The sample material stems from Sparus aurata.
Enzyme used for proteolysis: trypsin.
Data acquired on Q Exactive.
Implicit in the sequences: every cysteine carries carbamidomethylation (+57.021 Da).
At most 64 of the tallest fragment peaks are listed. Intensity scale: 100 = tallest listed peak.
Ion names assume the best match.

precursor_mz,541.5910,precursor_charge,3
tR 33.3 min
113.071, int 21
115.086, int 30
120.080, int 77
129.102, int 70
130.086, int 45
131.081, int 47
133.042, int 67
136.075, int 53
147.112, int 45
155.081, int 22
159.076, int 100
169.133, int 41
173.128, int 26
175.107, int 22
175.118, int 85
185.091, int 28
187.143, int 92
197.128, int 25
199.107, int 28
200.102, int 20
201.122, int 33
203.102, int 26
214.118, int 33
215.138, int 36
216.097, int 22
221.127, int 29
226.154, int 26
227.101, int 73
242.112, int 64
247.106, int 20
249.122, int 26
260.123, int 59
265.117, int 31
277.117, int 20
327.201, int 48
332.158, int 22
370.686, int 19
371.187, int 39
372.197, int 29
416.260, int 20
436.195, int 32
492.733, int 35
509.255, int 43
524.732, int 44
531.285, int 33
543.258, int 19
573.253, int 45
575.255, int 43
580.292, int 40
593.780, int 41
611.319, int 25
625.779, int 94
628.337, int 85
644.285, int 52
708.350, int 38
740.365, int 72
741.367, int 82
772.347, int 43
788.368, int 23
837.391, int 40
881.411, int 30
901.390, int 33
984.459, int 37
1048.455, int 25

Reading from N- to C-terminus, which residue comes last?
R, that is, arginine.

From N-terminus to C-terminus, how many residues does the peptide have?
Its length is 14 residues.

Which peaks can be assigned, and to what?
  120.080 imm F
  131.081 a2
  159.076 b2
  175.118 y1
  242.112 b3-H2O
  260.123 b3
  372.197 y3-CH4SO
  436.195 y3
  492.733 y8-CH4SO²⁺
  509.255 y4-CH4SO
  524.732 y8²⁺
  543.258 y9-CH4SO²⁺
  573.253 y4
  575.255 y9²⁺
  580.292 y5-CH4SO
  593.780 y10-CH4SO²⁺
  625.779 y10²⁺
  644.285 y5
  708.350 y6-CH4SO
  772.347 y6
  837.391 y7-CH4SO
  901.390 y7
  984.459 y8-CH4SO
  1048.455 y8

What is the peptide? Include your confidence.
TGTITTFEQAHNM[Oxidation]R
Match probability: 99%
Could also be: none
Apparently also in the isolation window: EYCPDIQR, 2+, precursor 540.74. Ions: y3 416.260, y4 531.285, y5 628.337, y6 788.368